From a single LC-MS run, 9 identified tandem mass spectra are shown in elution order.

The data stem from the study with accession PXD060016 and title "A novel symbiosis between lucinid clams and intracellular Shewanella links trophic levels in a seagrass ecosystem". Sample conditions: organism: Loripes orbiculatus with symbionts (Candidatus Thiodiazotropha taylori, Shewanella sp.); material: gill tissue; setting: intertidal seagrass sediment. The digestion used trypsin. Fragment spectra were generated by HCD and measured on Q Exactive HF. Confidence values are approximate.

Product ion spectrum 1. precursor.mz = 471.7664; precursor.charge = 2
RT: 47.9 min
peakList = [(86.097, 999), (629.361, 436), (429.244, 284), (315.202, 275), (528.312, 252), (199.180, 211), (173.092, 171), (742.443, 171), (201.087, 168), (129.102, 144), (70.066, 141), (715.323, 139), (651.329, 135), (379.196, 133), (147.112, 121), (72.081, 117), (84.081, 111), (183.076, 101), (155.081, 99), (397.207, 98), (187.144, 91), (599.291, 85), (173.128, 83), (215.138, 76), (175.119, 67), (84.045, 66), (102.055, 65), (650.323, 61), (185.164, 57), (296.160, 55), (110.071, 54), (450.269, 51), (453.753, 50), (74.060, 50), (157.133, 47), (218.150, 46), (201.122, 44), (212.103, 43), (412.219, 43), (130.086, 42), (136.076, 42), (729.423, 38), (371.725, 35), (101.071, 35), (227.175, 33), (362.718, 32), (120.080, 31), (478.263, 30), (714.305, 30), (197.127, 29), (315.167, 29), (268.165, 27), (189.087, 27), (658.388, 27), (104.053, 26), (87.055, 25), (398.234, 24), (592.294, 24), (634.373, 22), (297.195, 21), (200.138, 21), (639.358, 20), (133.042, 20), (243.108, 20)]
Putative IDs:
* EALTVNPAK: 99%
Modified residues: none; Error: +0.1 ppm; Source protein: Nitrogenase molybdenum-iron protein beta chain (nifK, A0A9E4NLZ9); Stretches of unproven order: E1-A2
Peak identities: 147.112 y1, 218.150 y2, 315.202 y3, 429.244 y4, 528.312 y5, 629.361 y6, 742.443 y7, 371.725 y7^2, 201.087 b2, 129.102 y1-H2O, 130.086 y1-NH3, 200.138 y2-H2O, 201.122 y2-NH3, 412.219 y4-NH3, 362.718 y7-H2O^2, 183.076 b2-H2O, 296.160 b3-H2O, 397.207 b4-H2O, 102.055 a1, 173.092 a2, 187.144 int(LT-CO), 197.127 int(LT-H2O), 212.103 int(NP), 215.138 int(LT), 315.167 int(TVN), 70.066 P immonium, 72.081 V immonium, 74.060 T immonium, 84.045 E-H2O immonium, 84.081 K-NH3 immonium, 86.097 L/I immonium, 87.055 N immonium

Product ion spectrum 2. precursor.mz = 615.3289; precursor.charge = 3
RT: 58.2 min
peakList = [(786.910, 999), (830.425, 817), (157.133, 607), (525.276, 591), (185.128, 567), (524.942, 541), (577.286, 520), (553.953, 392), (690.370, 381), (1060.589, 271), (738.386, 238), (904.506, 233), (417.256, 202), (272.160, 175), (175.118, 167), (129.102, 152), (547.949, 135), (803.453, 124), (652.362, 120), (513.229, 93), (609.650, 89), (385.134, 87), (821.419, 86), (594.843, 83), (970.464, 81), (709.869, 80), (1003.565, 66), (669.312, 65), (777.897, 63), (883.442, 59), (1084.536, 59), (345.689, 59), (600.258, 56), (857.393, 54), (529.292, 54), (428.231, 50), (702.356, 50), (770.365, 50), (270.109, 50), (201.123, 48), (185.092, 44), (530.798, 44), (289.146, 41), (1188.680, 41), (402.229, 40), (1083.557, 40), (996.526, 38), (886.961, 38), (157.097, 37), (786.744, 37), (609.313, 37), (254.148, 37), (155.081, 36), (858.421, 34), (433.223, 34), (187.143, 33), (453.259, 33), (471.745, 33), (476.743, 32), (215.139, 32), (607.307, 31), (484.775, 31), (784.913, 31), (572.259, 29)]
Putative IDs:
* ALSPGDDKGVTLLC(+57.02)GGKR: 99%
Modified residues: carbamidomethylation on C14; Error: +1.5 ppm; Source protein: Dissimilatory-type sulfite reductase subunit alpha (dsrA, A0A9E4T8D3); Stretches of unproven order: G15-K17
Peak identities: 175.118 y1, 417.256 y4, 577.286 y5, 289.146 y5^2, 690.370 y6, 345.689 y6^2, 803.453 y7, 402.229 y7^2, 904.506 y8, 1003.565 y9, 1060.589 y10, 530.798 y10^2, 1188.680 y11, 594.843 y11^2, 652.362 y12^2, 709.869 y13^2, 738.386 y14^2, 786.910 y15^2, 524.942 y15^3, 830.425 y16^2, 553.953 y16^3, 886.961 y17^2, 185.128 b2, 272.160 b3, 777.897 y15-H2O^2, 821.419 y16-H2O^2, 254.148 b3-H2O, 157.133 a2, 609.650 prec-NH3^3, 129.102 int(GV-CO), 155.081 int(PG), 157.097 int(GV), 185.092 int(SP), 187.143 int(TL-CO), 201.123 int(LS), 215.139 int(TL), 270.109 int(PGD), 385.134 int(PGDD), 513.229 int(PGDDK), 525.276 y15^3 iso1

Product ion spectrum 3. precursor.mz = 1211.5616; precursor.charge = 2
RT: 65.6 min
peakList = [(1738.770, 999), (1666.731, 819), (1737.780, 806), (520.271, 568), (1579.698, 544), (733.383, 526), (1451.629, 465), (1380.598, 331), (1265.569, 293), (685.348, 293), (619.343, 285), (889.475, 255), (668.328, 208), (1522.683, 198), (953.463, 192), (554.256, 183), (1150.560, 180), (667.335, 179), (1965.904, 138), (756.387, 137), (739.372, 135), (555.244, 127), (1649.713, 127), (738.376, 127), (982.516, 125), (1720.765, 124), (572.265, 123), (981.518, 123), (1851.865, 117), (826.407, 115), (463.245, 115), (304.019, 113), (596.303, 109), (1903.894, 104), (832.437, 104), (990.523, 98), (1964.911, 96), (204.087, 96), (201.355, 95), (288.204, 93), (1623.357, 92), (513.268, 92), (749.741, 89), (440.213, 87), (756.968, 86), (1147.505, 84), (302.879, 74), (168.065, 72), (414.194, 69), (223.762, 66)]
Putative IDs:
* ATVGENIASGAADDC(+57.02)TGVNVGTTNK: 99%
Modified residues: carbamidomethylation on C15; Error: +0.4 ppm; Source protein: Pilin (JAZ07_23190, A0A9E4N865); Stretches of unproven order: A1-E5, T22-K25
Peak identities: 463.245 y4, 520.271 y5, 619.343 y6, 733.383 y7, 832.437 y8, 889.475 y9, 990.523 y10, 1150.560 y11, 1265.569 y12, 1380.598 y13, 1451.629 y14, 1522.683 y15, 1579.698 y16, 1666.731 y17, 1737.780 y18, 1964.911 y20, 572.265 b6, 685.348 b7, 756.387 b8, 1649.713 y17-NH3, 1720.765 y18-NH3, 440.213 b5-H2O, 554.256 b6-H2O, 555.244 b6-NH3, 667.335 b7-H2O, 668.328 b7-NH3, 738.376 b8-H2O, 739.372 b8-NH3, 826.407 b9-NH3, 953.463 b11-H2O, 1738.770 y18 iso1, 1965.904 y20 iso1

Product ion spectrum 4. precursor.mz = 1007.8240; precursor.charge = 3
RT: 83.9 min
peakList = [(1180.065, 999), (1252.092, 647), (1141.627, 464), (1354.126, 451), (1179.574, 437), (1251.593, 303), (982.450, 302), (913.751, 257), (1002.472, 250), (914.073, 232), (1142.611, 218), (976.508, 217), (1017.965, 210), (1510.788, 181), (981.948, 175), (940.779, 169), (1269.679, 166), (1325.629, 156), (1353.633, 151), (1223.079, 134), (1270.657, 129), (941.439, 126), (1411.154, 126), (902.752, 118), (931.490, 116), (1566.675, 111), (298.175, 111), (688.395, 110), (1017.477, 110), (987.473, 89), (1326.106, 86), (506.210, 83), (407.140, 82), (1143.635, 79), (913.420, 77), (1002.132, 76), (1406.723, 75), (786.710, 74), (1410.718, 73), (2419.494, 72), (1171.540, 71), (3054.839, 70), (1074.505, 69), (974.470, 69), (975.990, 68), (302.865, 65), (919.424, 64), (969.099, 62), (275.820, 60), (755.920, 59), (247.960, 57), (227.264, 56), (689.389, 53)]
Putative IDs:
* TTIGFGSPNLAGSHDC(+57.02)HGAPLGADEIVATR: 90%
Modified residues: carbamidomethylation on C16; Error: +3.0 ppm; Source protein: Transketolase (tkt, A0A944M5Z7); Stretches of unproven order: T1-I3, G4-F5, P8-L10, G12-C16, G18-A19, P20-L21, A23-D24, E25-R30
Peak identities: 688.395 y6, 931.490 y9, 1141.627 y11, 1269.679 y13, 1406.723 y14, 981.948 y19^2, 1017.477 y20^2, 1179.574 y23^2, 1223.079 y24^2, 1251.593 y25^2, 1353.633 y27^2, 1074.505 b22^2, 298.175 b3-H2O, 1002.132 prec-NH3^3, 982.450 y19^2 iso1, 1002.472 prec-NH3^3 iso1, 1252.092 y25^2 iso1, 1354.126 y27^2 iso1

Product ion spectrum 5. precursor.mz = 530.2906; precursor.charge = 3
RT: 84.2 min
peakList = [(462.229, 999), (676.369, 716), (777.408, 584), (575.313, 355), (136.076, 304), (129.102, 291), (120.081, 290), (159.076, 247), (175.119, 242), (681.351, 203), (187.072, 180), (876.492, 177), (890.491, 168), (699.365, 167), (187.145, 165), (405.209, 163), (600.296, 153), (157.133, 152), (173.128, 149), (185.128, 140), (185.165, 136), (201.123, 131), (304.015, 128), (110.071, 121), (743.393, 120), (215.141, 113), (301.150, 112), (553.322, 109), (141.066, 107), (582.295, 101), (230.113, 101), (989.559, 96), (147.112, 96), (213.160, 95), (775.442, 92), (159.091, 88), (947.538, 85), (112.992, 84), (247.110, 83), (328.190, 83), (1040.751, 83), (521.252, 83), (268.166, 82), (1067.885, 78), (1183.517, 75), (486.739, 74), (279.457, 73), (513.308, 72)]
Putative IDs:
* GETQALVITTLGTER: 99%
Modified residues: none; Error: +2.0 ppm; Source protein: Polyribonucleotide nucleotidyltransferase (pnp, A0A944M7E7); Stretches of unproven order: G1-E2, T3-L6, T13-E14
Peak identities: 175.119 y1, 405.209 y3, 462.229 y4, 575.313 y5, 777.408 y7, 890.491 y8, 989.559 y9, 187.072 b2, 600.296 b6, 699.365 b7, 681.351 b7-H2O, 159.076 a2, 157.133 int(AL-CO), 185.128 int(AL), 185.165 int(LV-CO), 213.160 int(LV), 230.113 int(TQ), 301.150 int(TQA)

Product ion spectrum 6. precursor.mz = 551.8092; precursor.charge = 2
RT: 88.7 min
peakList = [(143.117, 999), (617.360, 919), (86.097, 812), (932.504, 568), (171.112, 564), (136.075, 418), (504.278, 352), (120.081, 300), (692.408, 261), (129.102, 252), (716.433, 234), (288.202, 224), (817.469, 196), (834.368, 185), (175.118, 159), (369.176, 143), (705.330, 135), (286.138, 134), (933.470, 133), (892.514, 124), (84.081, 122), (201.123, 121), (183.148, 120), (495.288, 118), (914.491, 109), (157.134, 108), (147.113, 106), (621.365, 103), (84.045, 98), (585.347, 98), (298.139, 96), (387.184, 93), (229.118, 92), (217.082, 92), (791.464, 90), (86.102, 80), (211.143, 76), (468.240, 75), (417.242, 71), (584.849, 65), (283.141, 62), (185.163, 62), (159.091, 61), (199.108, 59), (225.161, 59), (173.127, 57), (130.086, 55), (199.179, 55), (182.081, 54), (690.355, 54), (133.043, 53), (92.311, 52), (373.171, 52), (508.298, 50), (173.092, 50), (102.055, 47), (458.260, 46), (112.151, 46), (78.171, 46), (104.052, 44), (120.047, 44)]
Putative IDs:
* GIDTVLSEIR: 99%
Modified residues: none; Error: +0.8 ppm; Source protein: Large ribosomal subunit protein bL28 (rpmB, A0A9E4N524); Stretches of unproven order: G1-I2
Peak identities: 175.118 y1, 288.202 y2, 417.242 y3, 504.278 y4, 617.360 y5, 716.433 y6, 817.469 y7, 932.504 y8, 171.112 b2, 286.138 b3, 387.184 b4, 914.491 y8-H2O, 369.176 b4-H2O, 468.240 b5-H2O, 143.117 a2, 173.127 int(TV-CO), 201.123 int(TV), 217.082 int(DT), 229.118 int(ID), 84.045 E-H2O immonium, 86.097 L/I immonium, 102.055 E immonium

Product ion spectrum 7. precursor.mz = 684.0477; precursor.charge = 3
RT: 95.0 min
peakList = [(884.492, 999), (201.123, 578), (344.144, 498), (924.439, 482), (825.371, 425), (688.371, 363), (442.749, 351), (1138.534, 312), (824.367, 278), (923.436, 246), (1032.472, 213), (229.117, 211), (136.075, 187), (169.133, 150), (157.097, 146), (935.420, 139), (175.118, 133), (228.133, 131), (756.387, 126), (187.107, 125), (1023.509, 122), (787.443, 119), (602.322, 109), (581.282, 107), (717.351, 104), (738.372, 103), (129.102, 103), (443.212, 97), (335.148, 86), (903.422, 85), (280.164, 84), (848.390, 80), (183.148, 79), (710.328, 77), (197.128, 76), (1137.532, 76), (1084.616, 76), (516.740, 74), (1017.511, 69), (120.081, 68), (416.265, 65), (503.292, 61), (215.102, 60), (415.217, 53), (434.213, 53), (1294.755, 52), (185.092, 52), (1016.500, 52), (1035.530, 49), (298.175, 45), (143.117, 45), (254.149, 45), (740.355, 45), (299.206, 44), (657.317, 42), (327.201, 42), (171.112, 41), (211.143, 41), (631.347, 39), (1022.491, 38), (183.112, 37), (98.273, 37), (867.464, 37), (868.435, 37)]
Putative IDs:
* GVAVEATGAPISIPVGQGTLGR: 99%
Modified residues: none; Error: -0.3 ppm; Source protein: ATP synthase subunit beta (atpD, A0A9E4T4J2); Stretches of unproven order: G1-V2, E5-A9, P10-I11, S12-I13, G18-G21
Peak identities: 175.118 y1, 503.292 y5, 631.347 y6, 688.371 y7, 787.443 y8, 884.492 y9, 442.749 y9^2, 1084.616 y11, 1294.755 y13, 157.097 b2, 228.133 b3, 327.201 b4, 756.387 b9, 867.464 y9-NH3, 738.372 b9-H2O, 129.102 a2, 299.206 a4, 254.149 int(PVG), 280.164 int(PIS-H2O), 298.175 int(PIS)

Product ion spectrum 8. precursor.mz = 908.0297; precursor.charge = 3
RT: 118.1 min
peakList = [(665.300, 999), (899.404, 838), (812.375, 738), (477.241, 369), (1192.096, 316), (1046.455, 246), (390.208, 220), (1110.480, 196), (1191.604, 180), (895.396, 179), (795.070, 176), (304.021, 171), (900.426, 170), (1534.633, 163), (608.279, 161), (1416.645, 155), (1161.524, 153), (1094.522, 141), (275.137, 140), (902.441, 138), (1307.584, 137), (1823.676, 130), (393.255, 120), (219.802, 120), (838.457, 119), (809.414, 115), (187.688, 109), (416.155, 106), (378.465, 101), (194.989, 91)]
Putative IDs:
* GWGNDGWGDGWGDGSGDFSFGMSGSAR: 90%
Modified residues: none; Error: +3.6 ppm; Source protein: Uncharacterized protein (JAY77_20090, A0A9E4JSP7); Stretches of unproven order: G1-W11, G12-D17, G24-R27
Peak identities: 390.208 y4, 477.241 y5, 608.279 y6, 665.300 y7, 812.375 y8, 899.404 y9, 1046.455 y10, 1534.633 y16, 1823.676 b18, 416.155 int(DGWG)

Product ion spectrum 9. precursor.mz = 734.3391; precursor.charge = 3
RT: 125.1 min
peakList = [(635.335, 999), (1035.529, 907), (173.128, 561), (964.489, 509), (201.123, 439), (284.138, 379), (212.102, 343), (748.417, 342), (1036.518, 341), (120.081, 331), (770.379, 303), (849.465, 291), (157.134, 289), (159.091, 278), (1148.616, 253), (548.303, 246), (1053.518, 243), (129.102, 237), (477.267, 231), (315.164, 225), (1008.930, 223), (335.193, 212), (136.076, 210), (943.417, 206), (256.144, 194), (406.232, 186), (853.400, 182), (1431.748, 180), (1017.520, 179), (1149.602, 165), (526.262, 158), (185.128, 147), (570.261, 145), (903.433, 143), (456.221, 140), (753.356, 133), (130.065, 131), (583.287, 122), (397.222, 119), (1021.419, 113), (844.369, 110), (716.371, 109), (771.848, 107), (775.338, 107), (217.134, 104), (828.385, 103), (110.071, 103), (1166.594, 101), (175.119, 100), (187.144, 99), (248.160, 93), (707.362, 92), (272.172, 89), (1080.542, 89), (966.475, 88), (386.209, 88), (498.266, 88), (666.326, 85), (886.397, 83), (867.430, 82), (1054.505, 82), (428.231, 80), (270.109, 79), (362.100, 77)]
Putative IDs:
* ALMDDLYDDFVKEEMPNR: 90%
Modified residues: none; Error: +6.3 ppm; Source protein: Dissimilatory-type sulfite reductase subunit beta (dsrB, A0A9E4TBC8); Stretches of unproven order: A1-L2, Y7-V11, E13-M15, P16-N17
Peak identities: 175.119 y1, 386.209 y3, 775.338 y6, 903.433 y7, 771.848 y12^2, 828.385 y13^2, 943.417 y15^2, 1008.930 y16^2, 185.128 b2, 886.397 y7-NH3, 157.134 a2, 120.081 F immonium, 136.076 Y immonium